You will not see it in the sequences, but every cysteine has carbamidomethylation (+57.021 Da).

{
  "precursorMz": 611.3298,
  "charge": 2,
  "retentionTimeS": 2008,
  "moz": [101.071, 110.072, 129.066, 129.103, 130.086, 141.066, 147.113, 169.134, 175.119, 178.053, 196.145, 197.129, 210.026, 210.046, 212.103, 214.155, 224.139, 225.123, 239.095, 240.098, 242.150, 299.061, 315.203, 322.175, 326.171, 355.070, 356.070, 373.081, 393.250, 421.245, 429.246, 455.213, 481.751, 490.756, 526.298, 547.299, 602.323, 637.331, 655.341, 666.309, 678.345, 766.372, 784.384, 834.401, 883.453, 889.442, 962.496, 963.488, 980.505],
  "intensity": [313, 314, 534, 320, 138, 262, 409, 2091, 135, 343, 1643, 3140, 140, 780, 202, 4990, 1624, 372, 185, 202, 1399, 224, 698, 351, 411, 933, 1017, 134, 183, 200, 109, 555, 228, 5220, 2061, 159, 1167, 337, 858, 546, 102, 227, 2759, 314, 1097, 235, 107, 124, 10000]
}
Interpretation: QLPVEEPNPAK
Confidence: almost certain, 99%
Not ruled out: n/a
Elemental formula: C54H88N14O18 | Matched intensity: 85% | Bonds covered: 9 of 10 | Source protein: Radiation-inducible immediate-early gene IEX-1 (IER3, P46695) | Position in protein: 74-84 | Protein's organism: Homo sapiens | Neutral mass: 1220.645 Da | Stretches of unproven order: P9-A10
Ion assignments: 980.505 [y9], 490.756 [y9^2+], 214.155 [a2], 197.129 [int. PV], 784.384 [y7], 169.134 [int. PV-CO], 526.298 [y5], 224.139 [b2-H2O], 242.150 [b2], 602.323 [p-H2O^2+], 883.453 [y8], 655.341 [y6], 315.203 [y3], 455.213 [int. PVEE], 666.309 [int. PVEEPN], 326.171 [int. PVE], 147.113 [y1], 225.123 [b2-NH3], 322.175 [b3-NH3], 637.331 [y6-H2O], 129.103 [y1-H2O], 101.071 [a1], 889.442 [b8-H2O], 481.751 [y9-H2O^2+], 766.372 [y7-H2O], 212.103 [int. PN], 421.245 [b4-NH3], 547.299 [y10^2+], 130.086 [y1-NH3], 429.246 [y4], 962.496 [y9-H2O], 678.345 [b6-H2O]

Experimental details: Origin (species): Homo sapiens. Sample conditions: strain: U2OS; material: cells; method: Q Exactive HF; fraction: F1. Proteolysis: trypsin. Which fragmentation method? HCD.